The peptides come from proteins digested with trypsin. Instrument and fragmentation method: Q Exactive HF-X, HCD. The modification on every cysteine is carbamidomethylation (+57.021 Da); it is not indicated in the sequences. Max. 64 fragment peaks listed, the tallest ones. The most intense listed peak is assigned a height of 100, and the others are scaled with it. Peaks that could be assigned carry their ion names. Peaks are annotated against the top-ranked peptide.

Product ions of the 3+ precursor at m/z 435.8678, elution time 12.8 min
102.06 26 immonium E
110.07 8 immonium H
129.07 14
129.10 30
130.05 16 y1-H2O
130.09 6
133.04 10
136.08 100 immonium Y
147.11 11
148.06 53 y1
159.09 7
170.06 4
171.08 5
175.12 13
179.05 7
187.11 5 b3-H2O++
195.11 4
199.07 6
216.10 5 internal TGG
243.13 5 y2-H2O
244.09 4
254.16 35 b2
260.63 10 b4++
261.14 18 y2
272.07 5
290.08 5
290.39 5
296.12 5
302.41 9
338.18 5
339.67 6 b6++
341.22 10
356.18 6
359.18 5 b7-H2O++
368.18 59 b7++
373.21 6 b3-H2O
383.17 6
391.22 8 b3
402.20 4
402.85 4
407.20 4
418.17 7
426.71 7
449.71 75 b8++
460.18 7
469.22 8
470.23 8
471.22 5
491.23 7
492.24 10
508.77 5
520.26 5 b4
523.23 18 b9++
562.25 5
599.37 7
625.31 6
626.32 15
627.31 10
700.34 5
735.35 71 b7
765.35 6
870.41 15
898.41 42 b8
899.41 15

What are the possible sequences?
  RPHETGGYM(+15.99)LE: confident, 99%

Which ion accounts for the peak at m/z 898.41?
The m/z 898.41 peak is b8, meaning the first 8 residues (RPHETGGY), charge 1+.